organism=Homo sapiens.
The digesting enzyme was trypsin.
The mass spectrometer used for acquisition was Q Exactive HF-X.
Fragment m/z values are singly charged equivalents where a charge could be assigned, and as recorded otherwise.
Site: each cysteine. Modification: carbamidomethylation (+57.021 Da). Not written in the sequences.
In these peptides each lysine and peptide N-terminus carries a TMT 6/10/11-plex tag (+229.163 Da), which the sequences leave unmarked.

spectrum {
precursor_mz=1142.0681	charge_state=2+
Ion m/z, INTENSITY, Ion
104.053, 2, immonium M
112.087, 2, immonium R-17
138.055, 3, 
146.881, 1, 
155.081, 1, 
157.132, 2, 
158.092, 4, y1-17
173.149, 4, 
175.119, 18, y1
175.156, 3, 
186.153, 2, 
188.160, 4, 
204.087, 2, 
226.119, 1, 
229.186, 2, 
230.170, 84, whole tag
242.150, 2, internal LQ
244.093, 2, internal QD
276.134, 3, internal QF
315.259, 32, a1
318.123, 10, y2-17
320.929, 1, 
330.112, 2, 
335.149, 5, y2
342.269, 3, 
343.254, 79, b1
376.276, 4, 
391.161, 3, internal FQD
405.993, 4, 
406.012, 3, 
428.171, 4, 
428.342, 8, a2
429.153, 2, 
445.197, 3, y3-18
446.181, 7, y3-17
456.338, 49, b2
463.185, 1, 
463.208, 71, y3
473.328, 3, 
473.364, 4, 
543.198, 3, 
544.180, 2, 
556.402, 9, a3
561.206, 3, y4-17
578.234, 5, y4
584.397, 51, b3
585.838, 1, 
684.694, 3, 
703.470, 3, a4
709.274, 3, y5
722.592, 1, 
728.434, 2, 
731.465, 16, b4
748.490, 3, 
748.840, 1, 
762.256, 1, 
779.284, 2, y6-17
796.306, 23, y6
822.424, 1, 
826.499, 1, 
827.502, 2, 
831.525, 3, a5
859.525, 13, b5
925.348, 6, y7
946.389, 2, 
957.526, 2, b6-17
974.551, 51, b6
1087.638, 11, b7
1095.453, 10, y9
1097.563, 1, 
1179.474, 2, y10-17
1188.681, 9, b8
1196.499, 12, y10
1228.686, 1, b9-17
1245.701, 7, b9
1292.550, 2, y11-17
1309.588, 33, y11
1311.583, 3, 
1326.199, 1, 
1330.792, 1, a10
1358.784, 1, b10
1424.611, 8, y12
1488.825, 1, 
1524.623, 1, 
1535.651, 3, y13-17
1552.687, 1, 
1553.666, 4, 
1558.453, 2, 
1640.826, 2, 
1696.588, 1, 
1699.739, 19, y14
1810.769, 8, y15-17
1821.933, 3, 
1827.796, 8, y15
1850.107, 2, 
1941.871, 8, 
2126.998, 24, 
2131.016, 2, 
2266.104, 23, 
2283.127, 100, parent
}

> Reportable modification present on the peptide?
No, nothing to report.

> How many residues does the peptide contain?
It contains 17 residues.

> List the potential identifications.
LLQFQDLTGIESMDQCR
Estimated probability: 99%
Other candidates: none

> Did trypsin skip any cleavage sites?
Count: 0.

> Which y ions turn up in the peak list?
y1, y2, y3, y4, y5, y6, y7, y9, y10, y11, y12, y14 and y15.

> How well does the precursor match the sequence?
Since the calculated m/z is 1142.0692, the error works out to -0.9 ppm.